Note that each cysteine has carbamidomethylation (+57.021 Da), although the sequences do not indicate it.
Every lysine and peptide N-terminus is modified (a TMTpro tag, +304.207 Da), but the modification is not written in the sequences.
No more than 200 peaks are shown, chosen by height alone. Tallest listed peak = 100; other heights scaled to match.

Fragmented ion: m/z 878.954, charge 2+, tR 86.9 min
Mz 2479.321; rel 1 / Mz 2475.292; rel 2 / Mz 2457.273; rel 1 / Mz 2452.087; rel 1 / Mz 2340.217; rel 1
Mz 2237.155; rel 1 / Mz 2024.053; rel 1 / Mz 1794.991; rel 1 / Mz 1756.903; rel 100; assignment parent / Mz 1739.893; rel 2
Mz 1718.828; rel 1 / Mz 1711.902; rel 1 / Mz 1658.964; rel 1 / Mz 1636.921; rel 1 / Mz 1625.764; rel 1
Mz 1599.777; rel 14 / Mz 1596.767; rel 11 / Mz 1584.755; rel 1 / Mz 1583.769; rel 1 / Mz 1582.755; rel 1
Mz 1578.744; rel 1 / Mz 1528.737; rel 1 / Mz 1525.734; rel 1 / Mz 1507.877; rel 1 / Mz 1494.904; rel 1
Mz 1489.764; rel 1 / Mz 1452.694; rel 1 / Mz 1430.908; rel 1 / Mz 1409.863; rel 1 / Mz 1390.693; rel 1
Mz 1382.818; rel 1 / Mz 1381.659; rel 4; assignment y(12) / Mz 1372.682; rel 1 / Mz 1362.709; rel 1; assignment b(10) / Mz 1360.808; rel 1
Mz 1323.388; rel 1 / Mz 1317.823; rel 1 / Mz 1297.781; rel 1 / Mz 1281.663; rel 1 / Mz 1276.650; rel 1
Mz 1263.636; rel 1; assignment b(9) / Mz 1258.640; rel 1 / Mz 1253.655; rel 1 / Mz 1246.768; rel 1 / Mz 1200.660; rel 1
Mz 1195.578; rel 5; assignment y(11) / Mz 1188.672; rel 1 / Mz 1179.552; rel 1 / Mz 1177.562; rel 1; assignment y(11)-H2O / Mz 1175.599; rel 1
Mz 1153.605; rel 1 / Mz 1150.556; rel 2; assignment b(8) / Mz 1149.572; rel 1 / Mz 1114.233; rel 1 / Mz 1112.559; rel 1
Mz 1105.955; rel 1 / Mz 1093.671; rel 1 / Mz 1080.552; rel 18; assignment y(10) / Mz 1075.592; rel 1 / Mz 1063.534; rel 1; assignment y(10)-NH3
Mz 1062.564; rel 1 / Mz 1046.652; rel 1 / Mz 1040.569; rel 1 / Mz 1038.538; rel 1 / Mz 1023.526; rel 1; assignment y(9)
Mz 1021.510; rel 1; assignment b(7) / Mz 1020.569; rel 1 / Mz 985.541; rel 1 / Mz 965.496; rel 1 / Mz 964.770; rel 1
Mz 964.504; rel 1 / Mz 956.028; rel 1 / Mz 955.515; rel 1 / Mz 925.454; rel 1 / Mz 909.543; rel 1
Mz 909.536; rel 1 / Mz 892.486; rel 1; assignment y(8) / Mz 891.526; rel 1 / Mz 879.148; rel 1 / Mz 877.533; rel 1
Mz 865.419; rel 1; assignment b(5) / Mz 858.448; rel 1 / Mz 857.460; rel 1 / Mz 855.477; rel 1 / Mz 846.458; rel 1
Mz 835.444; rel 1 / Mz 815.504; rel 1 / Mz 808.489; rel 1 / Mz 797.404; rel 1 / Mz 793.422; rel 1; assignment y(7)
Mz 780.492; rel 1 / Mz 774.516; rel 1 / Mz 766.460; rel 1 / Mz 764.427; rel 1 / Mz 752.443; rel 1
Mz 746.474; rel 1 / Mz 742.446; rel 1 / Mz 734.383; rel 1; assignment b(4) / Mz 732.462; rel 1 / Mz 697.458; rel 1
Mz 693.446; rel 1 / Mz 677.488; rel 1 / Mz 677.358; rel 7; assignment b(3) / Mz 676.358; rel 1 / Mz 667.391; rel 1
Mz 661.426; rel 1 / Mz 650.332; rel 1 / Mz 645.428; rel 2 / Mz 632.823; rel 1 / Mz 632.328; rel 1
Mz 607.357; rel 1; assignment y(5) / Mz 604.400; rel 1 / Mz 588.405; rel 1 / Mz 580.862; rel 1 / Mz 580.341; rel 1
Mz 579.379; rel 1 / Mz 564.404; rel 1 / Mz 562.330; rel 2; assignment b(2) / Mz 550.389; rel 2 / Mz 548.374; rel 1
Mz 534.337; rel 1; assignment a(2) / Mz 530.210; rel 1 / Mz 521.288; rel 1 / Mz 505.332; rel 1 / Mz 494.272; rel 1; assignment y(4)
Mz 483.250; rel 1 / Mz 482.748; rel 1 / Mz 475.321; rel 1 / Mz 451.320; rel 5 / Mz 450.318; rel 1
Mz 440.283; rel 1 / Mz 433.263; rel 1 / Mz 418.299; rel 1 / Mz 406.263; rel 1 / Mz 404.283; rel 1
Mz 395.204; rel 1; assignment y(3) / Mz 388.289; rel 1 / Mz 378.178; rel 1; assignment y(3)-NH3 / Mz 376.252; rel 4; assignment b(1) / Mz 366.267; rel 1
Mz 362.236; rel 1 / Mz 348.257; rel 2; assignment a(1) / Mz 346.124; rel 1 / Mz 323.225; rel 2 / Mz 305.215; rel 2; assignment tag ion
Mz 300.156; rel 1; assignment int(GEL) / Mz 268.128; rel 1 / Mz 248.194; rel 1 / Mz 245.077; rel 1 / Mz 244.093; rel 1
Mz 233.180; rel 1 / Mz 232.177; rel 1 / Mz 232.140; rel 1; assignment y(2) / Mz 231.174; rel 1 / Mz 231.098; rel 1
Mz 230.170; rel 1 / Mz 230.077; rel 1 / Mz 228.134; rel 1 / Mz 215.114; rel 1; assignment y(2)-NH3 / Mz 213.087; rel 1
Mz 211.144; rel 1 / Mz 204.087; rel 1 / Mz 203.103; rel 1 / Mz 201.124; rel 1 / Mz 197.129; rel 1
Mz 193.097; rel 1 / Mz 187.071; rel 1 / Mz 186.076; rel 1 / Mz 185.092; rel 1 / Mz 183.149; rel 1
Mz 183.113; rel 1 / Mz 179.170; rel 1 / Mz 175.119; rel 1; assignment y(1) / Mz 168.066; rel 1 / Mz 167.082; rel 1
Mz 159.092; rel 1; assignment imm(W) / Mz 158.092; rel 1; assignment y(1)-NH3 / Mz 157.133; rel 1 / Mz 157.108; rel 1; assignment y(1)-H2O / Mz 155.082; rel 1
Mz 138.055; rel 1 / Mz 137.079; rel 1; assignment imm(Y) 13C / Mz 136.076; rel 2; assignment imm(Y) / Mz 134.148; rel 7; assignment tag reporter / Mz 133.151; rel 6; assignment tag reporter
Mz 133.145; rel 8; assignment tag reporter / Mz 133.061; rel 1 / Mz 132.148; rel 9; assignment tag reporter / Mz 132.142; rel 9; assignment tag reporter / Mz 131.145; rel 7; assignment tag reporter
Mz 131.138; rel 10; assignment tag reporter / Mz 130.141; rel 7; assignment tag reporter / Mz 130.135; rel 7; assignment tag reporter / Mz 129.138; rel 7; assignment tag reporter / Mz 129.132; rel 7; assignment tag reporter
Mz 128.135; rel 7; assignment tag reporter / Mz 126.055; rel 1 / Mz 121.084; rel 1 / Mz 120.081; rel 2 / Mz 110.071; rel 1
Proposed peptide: AWN(+0.98)GMVGELVYGR
Match probability: 99%
Calculated monoisotopic mass: 1755.8939 Da | Explained intensity: 73% | Bond coverage: 12 of 12 | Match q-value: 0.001 | Protein match: Glutamate receptor 1 (Gria1, P19490) | Organism: Rattus norvegicus | Measured neutral mass: 1755.893 Da | Order not shown by the fragments: none

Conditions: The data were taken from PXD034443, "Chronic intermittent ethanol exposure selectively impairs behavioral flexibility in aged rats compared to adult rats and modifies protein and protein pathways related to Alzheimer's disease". Sample from Rattus norvegicus. Protein cleavage by trypsin. Instrument for these spectra: Q Exactive HF.